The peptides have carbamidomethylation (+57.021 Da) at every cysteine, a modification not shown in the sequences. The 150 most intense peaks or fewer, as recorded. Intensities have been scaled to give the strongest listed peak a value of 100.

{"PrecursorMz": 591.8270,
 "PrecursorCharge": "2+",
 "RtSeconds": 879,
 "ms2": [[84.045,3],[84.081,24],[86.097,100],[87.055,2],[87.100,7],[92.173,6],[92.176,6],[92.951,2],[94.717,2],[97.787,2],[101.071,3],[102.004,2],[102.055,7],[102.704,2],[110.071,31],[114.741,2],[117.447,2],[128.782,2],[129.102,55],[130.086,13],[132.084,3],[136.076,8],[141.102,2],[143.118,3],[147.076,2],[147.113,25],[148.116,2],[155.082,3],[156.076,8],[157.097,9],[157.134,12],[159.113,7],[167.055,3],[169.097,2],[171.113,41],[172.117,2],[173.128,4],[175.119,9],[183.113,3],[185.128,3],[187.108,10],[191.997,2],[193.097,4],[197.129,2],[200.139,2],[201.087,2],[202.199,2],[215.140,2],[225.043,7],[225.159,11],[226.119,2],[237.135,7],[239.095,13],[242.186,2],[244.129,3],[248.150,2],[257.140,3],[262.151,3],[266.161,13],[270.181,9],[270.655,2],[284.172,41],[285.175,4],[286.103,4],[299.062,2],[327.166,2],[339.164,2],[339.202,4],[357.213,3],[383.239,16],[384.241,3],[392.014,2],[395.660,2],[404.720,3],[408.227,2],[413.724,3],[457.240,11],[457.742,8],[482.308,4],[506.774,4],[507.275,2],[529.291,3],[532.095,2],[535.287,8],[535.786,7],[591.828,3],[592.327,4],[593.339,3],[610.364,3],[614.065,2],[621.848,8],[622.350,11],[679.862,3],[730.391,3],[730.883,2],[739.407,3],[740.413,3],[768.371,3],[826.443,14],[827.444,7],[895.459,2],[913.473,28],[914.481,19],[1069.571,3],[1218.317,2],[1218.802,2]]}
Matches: {"LGVSSEQVVHK": 0.99}
Modified residues: none; Chemical formula: C51H87N15O17; Calculated monoisotopic mass: 1181.6404 Da; Mass error: -0.8 ppm; Bond coverage: 10 of 10; Order taken from the database: none
Peak labels: [(84.05, "E-H2O immonium"), (84.08, "K-NH3 immonium"), (86.10, "L/I immonium"), (87.10, "L/I immonium iso1"), (101.07, "Q immonium"), (102.06, "E immonium"), (110.07, "H immonium"), (129.10, "y1-H2O"), (130.09, "y1-NH3"), (143.12, "a2"), (147.11, "y1"), (148.12, "y1 iso1"), (157.10, "int(GV)"), (159.11, "int(VS-CO)"), (169.10, "int(VS-H2O)"), (171.11, "b2"), (172.12, "b2 iso1"), (187.11, "int(VS)"), (226.12, "int(GVS-H2O)"), (237.14, "int(VH)"), (242.19, "a3"), (244.13, "int(GVS)"), (266.16, "y2-H2O"), (270.18, "b3"), (284.17, "y2"), (285.18, "y2 iso1"), (339.20, "b4-H2O"), (357.21, "b4"), (383.24, "y3"), (384.24, "y3 iso1"), (404.72, "y7-H2O++"), (413.72, "y7++"), (457.24, "y8++"), (457.74, "y8++ iso1"), (482.31, "y4"), (506.77, "y9++"), (507.28, "y9++ iso1"), (535.29, "y10++"), (535.79, "y10++ iso1"), (591.83, "parent++"), (592.33, "parent++ iso1"), (610.36, "y5"), (739.41, "y6"), (740.41, "y6 iso1"), (826.44, "y7"), (827.44, "y7 iso1"), (895.46, "y8-H2O"), (913.47, "y8"), (914.48, "y8 iso1"), (1069.57, "y10")]

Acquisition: The sample comes from Aliivibrio salmonicida LFI1238. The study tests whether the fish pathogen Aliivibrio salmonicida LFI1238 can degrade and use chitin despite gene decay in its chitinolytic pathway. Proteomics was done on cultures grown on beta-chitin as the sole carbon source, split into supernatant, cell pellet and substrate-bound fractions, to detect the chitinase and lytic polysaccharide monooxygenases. Sample conditions: strain: LFI1238; medium: minimal medium with 1% beta-chitin as sole carbon source; time: mid-exponential phase. enzyme=trypsin. Spectra were recorded on Q Exactive using HCD fragmentation.